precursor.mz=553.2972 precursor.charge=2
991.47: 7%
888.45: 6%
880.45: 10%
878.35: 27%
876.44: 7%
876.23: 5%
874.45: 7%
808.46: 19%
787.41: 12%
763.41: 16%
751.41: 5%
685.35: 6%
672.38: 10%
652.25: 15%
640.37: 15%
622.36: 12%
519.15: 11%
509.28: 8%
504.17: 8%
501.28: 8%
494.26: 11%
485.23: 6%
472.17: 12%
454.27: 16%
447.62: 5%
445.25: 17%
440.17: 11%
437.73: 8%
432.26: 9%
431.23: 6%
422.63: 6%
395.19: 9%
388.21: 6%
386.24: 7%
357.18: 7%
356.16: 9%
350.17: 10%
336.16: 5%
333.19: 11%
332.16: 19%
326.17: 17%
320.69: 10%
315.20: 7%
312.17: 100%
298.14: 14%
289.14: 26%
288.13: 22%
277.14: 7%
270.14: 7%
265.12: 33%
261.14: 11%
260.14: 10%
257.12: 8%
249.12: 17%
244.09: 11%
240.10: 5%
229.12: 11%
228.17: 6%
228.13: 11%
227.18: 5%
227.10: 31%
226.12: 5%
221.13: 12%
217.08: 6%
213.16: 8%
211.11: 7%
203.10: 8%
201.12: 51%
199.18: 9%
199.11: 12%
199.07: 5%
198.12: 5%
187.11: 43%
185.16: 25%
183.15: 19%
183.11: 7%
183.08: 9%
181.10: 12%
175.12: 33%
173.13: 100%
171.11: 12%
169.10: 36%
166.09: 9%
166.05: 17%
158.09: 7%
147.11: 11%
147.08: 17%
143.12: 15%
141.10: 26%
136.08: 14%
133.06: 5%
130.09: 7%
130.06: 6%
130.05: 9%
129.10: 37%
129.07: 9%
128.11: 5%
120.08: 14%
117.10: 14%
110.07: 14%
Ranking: {"APEPAPEVKPA": "leaning"}
Measured neutral mass: 1104.580 Da
Ions assigned: 141.10: a2 | 169.10: b2 | 187.11: y2 | 270.14: a3 | 298.14: b3 | 315.20: y3 | 320.69: y6^2 | 395.19: b4 | 622.36: y6-18 | 640.37: y6 | 808.46: y8

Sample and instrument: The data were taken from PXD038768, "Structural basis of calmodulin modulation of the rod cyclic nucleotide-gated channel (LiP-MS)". Biological source: Bos taurus. Rod outer segments in LiP buffer, calmodulin titration, 5 min proteinase K or water, boiled, deoxycholate, TCEP/iodoacetamide, trypsin/Lys-C, C18 cleanup; Easy-nLC 1200 C18 120 min gradient, Orbitrap Exploris 480, 41-window DIA; pooled DDA for library. Experimental condition: material: rod outer segment membranes. Enzyme: trypsin. The fragmentation method was HCD, and the measurements were made on Orbitrap Exploris 480.